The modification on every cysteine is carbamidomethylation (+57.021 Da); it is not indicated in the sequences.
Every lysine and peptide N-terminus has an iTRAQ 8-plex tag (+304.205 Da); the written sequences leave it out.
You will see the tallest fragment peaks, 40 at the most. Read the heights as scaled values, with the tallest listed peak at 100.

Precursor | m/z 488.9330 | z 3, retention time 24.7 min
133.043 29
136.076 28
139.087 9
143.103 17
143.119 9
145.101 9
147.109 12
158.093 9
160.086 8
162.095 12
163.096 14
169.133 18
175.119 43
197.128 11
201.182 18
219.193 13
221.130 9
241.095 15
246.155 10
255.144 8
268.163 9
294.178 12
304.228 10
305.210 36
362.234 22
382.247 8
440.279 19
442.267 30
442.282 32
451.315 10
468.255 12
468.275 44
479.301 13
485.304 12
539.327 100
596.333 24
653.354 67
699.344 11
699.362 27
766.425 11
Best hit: YQGLCPPVAR
P(correct): 99%
Modified residues: only the fixed ones; Calculated mass: 1463.7862 Da; Error: -6.1 ppm; Intensity explained: 63%; Species: Felis catus; Measured neutral mass: 1463.777 Da
Identified fragments:
133.043 29 immonium C(cam)
136.076 28 immonium Y
139.087 9 none
143.103 17 none
143.119 9 none
145.101 9 none
147.109 12 none
158.093 9 y(1)-NH3
160.086 8 none
162.095 12 none
163.096 14 none
169.133 18 int. PV-CO
175.119 43 y(1)
197.128 11 int. PV
201.182 18 none
219.193 13 none
221.130 9 none
241.095 15 none
246.155 10 y(2)
255.144 8 none
268.163 9 int. PVA
294.178 12 none
304.228 10 none
305.210 36 tag ion
362.234 22 none
382.247 8 none
440.279 19 a(1)
442.267 30 none
442.282 32 y(4)
451.315 10 none
468.255 12 none
468.275 44 b(1)
479.301 13 none
485.304 12 none
539.327 100 y(5)
596.333 24 b(2)
653.354 67 b(3)
699.344 11 none
699.362 27 y(6)
766.425 11 none

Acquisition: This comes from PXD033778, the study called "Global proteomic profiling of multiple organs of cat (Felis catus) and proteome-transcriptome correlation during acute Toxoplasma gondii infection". The biological material was derived from Felis catus. Recorded for this sample: time: 7 days post-infection. Digested with trypsin. MS instrument: TripleTOF 5600.